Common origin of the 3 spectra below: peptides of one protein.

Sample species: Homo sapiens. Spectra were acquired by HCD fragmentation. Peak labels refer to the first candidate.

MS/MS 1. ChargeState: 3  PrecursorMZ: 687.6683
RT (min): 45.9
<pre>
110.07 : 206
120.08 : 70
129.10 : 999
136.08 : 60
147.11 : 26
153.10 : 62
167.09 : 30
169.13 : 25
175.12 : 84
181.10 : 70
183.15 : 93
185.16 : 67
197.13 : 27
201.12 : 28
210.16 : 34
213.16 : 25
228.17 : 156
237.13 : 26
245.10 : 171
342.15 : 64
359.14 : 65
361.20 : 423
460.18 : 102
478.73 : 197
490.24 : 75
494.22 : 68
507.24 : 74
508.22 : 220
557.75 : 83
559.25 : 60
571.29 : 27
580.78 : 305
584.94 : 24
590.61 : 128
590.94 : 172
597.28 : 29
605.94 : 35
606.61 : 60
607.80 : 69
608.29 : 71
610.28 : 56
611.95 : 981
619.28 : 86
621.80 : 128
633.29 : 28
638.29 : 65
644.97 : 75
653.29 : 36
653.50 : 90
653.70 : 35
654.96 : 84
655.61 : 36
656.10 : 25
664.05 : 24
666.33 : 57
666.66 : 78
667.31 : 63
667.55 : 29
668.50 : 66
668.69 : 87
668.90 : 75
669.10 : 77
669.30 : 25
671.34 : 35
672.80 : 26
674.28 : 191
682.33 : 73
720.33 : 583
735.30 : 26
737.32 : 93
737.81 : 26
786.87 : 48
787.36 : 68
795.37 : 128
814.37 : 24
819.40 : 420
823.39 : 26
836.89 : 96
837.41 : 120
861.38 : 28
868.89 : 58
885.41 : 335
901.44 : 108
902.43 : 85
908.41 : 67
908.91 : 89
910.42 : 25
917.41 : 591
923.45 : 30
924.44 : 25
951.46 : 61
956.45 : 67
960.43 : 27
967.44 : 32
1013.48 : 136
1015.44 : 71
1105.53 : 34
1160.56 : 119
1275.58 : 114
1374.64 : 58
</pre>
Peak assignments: 175.12 y1, 361.20 y2, 490.24 y3, 619.28 y4, 720.33 y5, 819.40 y6, 956.45 y7, 478.73 y7(2+), 1013.48 y8, 507.24 y8(2+), 1160.56 y9, 580.78 y9(2+), 1275.58 y10, 638.29 y10(2+), 1374.64 y11, 795.37 y13(2+), 868.89 y14(2+), 917.41 y15(2+), 611.95 y15(3+), 644.97 y16(3+), 228.17 b2, 901.44 b8, 1105.53 b10, 621.80 b11(2+), 671.34 b12(2+), 836.89 y14-CH4SO(2+), 885.41 y15-CH4SO(2+), 908.41 y15-H2O(2+), 210.16 b2-H2O, 666.33 parent-CH4SO(3+), 169.13 int VP-CO, 197.13 int VP, 201.12 int TV, 237.13 int HV, 245.10 int PM[+15.9949], 342.15 int FGH, 359.14 int PM[+15.9949]N, 460.18 int PM[+15.9949]NT, 559.25 int PM[+15.9949]NTV, 674.28 int PM[+15.9949]NTVD, 110.07 imm. H, 120.08 imm. F, 666.66 parent-CH4SO(3+) isotope, 908.91 y15-H2O(2+) isotope
Candidates:
#1 KVPM[+15.9949]NTVDFGHVTEEWR (confidence 0.99)

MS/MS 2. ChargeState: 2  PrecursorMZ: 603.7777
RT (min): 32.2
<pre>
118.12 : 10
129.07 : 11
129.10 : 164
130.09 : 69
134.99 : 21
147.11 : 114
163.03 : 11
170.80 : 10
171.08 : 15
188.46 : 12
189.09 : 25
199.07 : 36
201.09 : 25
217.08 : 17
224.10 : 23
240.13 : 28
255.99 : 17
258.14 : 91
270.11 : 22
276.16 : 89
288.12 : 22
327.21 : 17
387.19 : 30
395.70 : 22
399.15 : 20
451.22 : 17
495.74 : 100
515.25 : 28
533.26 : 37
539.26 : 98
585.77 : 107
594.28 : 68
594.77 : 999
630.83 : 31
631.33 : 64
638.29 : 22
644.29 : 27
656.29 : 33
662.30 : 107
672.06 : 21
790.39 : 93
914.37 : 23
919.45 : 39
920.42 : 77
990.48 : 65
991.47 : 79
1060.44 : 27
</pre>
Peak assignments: 147.11 y1, 276.16 y2, 533.26 y4, 662.30 y5, 790.39 y6, 395.70 y6(2+), 919.45 y7, 990.48 y8, 495.74 y8(2+), 539.26 y9(2+), 217.08 b2, 288.12 b3, 1060.44 b9, 129.10 y1-H2O, 130.09 y1-NH3, 258.14 y2-H2O, 387.19 y3-NH3, 515.25 y4-H2O, 644.29 y5-H2O, 451.22 y7-H2O(2+), 199.07 b2-H2O, 270.11 b3-H2O, 399.15 b4-H2O, 656.29 b6-H2O, 914.37 b8-NH3, 189.09 a2, 594.77 parent-H2O(2+), 201.09 int AE
Candidates:
#1 Q[+0.9840]SAEKEEQEK (confidence 0.99)

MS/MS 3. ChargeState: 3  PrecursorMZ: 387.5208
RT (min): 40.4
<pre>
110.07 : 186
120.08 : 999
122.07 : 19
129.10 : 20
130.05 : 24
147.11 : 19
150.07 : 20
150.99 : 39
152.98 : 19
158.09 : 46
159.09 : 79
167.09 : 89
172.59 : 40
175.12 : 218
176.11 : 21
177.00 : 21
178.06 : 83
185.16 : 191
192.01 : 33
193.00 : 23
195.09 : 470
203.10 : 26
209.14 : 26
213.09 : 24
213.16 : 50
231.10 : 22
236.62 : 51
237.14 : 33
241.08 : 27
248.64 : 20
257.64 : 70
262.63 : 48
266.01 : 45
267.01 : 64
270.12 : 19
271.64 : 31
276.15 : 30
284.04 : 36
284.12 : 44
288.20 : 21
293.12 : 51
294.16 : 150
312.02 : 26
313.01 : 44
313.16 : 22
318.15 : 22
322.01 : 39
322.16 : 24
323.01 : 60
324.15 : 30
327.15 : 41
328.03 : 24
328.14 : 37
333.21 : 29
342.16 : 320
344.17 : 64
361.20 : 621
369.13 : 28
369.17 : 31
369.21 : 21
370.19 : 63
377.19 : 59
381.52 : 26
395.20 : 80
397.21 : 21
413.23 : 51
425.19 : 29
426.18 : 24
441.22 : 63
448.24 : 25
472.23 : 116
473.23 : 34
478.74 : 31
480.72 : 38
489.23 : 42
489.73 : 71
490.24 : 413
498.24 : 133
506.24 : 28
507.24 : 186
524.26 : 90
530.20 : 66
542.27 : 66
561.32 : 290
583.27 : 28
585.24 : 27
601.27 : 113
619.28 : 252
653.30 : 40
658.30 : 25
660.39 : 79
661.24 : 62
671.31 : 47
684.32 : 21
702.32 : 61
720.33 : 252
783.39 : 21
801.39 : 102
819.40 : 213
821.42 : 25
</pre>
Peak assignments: 175.12 y1, 361.20 y2, 490.24 y3, 619.28 y4, 720.33 y5, 819.40 y6, 478.74 y7(2+), 507.24 y8(2+), 342.16 b3, 441.22 b4, 542.27 b5, 271.64 b5(2+), 671.31 b6, 158.09 y1-NH3, 344.17 y2-NH3, 172.59 y2-NH3(2+), 472.23 y3-H2O, 236.62 y3-H2O(2+), 601.27 y4-H2O, 702.32 y5-H2O, 801.39 y6-H2O, 498.24 y8-H2O(2+), 324.15 b3-H2O, 524.26 b5-H2O, 262.63 b5-H2O(2+), 653.30 b6-H2O, 327.15 b6-H2O(2+), 413.23 a4, 381.52 parent-H2O(3+), 167.09 int GH-CO, 195.09 int GH, 203.10 int TE-CO, 209.14 int HV-CO, 213.09 int TE-H2O, 231.10 int TE, 237.14 int HV, 294.16 int GHV, 395.20 int GHVT, 110.07 imm. H, 120.08 imm. F, 159.09 imm. W
Candidates:
#1 FGHVTEEWR (confidence 0.99)

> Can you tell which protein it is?
Synaptotagmin-1 (SYT1, P21579).

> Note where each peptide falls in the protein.
KVPMNTVDFGHVTEEWR (245-261), FGHVTEEWR (253-261), QSAEKEEQEK (264-273).

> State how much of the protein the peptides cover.
Residue count: 27 covered of 422 total (6%).